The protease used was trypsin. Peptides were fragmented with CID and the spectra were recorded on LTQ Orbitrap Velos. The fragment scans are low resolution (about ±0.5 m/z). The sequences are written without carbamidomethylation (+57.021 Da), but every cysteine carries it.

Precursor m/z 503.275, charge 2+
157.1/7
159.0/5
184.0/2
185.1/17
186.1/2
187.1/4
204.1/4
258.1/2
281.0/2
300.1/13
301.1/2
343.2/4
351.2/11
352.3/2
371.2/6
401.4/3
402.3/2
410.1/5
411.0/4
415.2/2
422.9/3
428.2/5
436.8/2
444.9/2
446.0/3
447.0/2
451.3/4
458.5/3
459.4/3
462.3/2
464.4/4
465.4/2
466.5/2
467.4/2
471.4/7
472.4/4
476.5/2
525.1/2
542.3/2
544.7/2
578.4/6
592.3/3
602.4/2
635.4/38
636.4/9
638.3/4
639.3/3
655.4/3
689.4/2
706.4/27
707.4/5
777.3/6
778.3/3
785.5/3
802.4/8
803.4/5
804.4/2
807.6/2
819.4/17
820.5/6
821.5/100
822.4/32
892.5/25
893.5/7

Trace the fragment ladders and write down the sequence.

Precursor (2+) at m/z 503.275: neutral mass 1004.535 Da.

y series | from C-terminus | start H2O + H+ (19.018):
y2 204.1: +185.1 = tentatively A + N, or G + K/Q, order unknown
y3 351.2: +147.1 = F
y4 464.4: +113.2 = L/I
y5 578.4: +114.0 = N
y6 635.4: +57.0 = G
y7 706.4: +71.0 = A
y8 821.5: +115.1 = D
y9 892.5: +71.0 = A
Going from the last y ion to the whole peptide (MH+): 113.0 = L/I

Take a proton (1.007) as the start and read the b series from the N-terminus:
b2 185.1: +184.1 = tentatively A + L/I, or P + S, order unknown
b3 300.1: +115.0 = D
b4 371.2: +71.1 = A
b5 428.2: +57.0 = G
b6 542.3: +114.1 = N
b7 655.4: +113.1 = L/I
b8 802.4: +147.0 = F
Last b ion to whole peptide (MH+, less water): 185.1 = tentatively A + N, or G + K/Q, order unknown

Sequence with mass gaps: LADAGNLF{185.1}. Any L could be I.

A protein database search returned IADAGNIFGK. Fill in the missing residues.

GK weighs 185.116, for the gap of 185.1.
The whole peptide comes to 1004.529 Da, against 1004.535 measured.

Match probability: 90%
Matched peaks:
m/z 157.1: a2
m/z 185.1: b2
m/z 187.1: y2-NH3
m/z 204.1: y2
m/z 300.1: b3
m/z 343.2: a4
m/z 351.2: y3
m/z 352.3: y3 M+1
m/z 371.2: b4
m/z 428.2: b5
m/z 464.4: y4
m/z 542.3: b6
m/z 578.4: y5
m/z 635.4: y6
m/z 636.4: y6 M+1
m/z 638.3: b7-NH3
m/z 655.4: b7
m/z 689.4: y7-NH3
m/z 706.4: y7
m/z 707.4: y7 M+1
m/z 785.5: b8-NH3
m/z 802.4: b8
m/z 821.5: y8
m/z 822.4: y8 M+1
m/z 892.5: y9
m/z 893.5: y9 M+1